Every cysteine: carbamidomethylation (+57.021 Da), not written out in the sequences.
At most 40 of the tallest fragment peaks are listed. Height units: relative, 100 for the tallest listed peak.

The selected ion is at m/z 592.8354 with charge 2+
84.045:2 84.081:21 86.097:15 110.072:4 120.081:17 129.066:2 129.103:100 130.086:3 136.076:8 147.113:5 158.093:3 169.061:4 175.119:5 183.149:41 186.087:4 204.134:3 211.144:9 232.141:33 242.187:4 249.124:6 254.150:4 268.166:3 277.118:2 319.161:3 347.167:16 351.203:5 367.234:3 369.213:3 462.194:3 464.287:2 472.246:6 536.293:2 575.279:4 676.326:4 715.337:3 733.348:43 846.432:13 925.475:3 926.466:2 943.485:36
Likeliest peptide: IKPIGTLDDGR
Assignment confidence: secure
Next best: none
PTMs: none | Error: +0.1 ppm | Intensity explained: 61% | Cleavages seen: 10 of 10 | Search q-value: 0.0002 | Protein: DegV domain-containing protein SAV1425 (SAV1425, P67370)
What each peak is: 84.081 K-NH3 immonium, 86.097 L/I immonium, 158.093 y1-NH3, 175.119 y1, 183.149 PI-CO internal, 211.144 PI internal, 232.141 y2, 242.187 b2, 268.166 PIG internal, 347.167 y3, 369.213 PIGT internal, 462.194 y4, 472.246 y9(2+), 536.293 y10(2+), 575.279 y5, 676.326 y6, 715.337 y7-H2O, 733.348 y7, 846.432 y8, 925.475 y9-H2O, 926.466 y9-NH3, 943.485 y9

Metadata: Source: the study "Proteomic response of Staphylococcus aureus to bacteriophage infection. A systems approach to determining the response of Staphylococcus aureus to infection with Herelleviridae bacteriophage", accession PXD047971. The biological material was derived from Staphylococcus aureus. Conditions of this sample: strain: SA191REV (sequence type 239); material: cells; medium: LB. Proteins were proteolysed with trypsin. Instrument for these spectra: Q Exactive HF.